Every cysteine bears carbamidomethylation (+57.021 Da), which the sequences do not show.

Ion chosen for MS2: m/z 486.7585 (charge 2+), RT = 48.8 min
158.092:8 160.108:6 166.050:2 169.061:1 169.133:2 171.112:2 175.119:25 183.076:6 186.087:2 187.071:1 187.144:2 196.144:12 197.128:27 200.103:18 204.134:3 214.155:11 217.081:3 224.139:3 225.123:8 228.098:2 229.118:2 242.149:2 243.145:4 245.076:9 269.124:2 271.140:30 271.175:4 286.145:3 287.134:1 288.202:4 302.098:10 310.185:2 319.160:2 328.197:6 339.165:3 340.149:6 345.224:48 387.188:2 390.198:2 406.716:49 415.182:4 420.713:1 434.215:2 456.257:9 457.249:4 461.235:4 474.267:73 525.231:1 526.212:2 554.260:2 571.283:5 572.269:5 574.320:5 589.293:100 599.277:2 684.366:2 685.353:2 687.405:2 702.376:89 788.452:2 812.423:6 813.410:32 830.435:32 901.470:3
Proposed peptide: AAQIDEGLR, 0.99
Mass error: -1.2 ppm
Matched intensity: 83%
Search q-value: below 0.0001
Source protein: Membrane protein, putative (SPO2963, Q5LP85)
Protein's organism: Ruegeria pomeroyi
Observed mass: 971.502 Da
Fragment annotation: [(158.09, "y1-NH3"), (169.06, "int(EG-H2O)"), (171.11, "int(GL)"), (175.12, "y1"), (187.07, "int(EG)"), (200.10, "int(AQ)"), (214.16, "int(QI-CO)"), (217.08, "int(DE-CO)"), (229.12, "int(ID)"), (242.15, "int(QI)"), (243.15, "a3"), (245.08, "int(DE)"), (271.14, "b3"), (271.18, "y2-NH3"), (286.15, "y5-H2O 2+"), (288.20, "y2"), (302.10, "int(DEG)"), (328.20, "y3-NH3"), (345.22, "y3"), (406.72, "y7-H2O 2+"), (415.18, "int(IDEG)"), (456.26, "y4-H2O"), (474.27, "y4"), (571.28, "y5-H2O"), (572.27, "y5-NH3"), (589.29, "y5"), (684.37, "y6-H2O"), (685.35, "y6-NH3"), (702.38, "y6"), (812.42, "y7-H2O"), (813.41, "y7-NH3"), (830.44, "y7"), (901.47, "y8")]

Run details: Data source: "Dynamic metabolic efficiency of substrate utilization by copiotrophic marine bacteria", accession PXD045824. The study covers Alteromonas macleodii and Ruegeria pomeroyi DSS-3. Recorded for this sample: strain: DSS-3; material: cells; medium: acetate. Digestion: trypsin. Source instrument: Orbitrap Fusion.